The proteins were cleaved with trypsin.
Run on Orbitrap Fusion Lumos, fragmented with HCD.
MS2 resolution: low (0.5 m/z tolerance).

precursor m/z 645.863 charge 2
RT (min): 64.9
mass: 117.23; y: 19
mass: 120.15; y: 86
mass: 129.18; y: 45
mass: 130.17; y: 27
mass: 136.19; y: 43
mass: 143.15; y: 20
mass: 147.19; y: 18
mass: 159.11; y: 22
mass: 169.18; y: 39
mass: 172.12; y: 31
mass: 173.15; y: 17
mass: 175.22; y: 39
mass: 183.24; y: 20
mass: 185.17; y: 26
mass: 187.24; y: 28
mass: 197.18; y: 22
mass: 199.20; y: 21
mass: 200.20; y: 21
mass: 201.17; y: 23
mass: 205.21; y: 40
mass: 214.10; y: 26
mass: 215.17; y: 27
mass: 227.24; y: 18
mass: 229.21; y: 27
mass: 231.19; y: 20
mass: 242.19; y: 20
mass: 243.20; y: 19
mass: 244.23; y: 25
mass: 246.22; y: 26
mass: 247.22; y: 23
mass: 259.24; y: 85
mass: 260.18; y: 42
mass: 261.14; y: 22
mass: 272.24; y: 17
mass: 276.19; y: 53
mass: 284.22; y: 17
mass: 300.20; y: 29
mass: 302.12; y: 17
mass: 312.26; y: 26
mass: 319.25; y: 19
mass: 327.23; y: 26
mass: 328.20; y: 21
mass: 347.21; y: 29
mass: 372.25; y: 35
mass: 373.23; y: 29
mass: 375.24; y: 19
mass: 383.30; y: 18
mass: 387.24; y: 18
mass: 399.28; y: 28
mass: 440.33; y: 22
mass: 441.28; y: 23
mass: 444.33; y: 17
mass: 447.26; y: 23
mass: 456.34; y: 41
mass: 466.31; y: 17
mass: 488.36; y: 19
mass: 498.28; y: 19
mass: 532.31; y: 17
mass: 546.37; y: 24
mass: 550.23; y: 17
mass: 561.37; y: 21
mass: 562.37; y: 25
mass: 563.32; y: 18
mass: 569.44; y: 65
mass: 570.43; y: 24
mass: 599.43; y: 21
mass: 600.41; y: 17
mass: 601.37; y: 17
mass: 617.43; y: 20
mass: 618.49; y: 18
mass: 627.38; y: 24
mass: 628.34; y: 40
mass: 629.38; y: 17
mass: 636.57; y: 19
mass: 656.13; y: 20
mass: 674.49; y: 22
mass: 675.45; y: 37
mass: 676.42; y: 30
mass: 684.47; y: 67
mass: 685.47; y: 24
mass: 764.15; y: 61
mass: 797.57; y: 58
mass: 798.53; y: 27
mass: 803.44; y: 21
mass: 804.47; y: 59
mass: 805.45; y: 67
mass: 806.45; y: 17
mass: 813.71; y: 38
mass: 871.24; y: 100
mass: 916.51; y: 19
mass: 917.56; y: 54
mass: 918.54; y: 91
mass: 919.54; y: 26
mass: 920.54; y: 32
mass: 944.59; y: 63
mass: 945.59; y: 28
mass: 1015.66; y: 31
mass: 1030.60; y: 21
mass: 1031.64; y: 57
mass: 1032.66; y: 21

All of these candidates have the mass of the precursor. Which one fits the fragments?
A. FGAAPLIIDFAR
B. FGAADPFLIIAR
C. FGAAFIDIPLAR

Best fit: C
The b and y ions that match come to 8 for A, 7 for B and 12 for C.

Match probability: 0.99
Labelled peaks: {"y1+": 175.22, "b2-H2O+": 187.24, "b2+": 205.21, "y2-NH3+": 229.21, "y2+": 246.22, "b3+": 276.19, "a4+": 319.25, "b4+": 347.21, "y7++": 399.28, "y4+": 456.34, "a5+": 466.31, "y5+": 569.44, "y5+ isotope": 570.43, "y6+": 684.47, "y6+ isotope": 685.47, "y7+": 797.57, "y7+ isotope": 798.53, "y8+": 944.59, "y8+ isotope": 945.59, "y9+": 1015.66}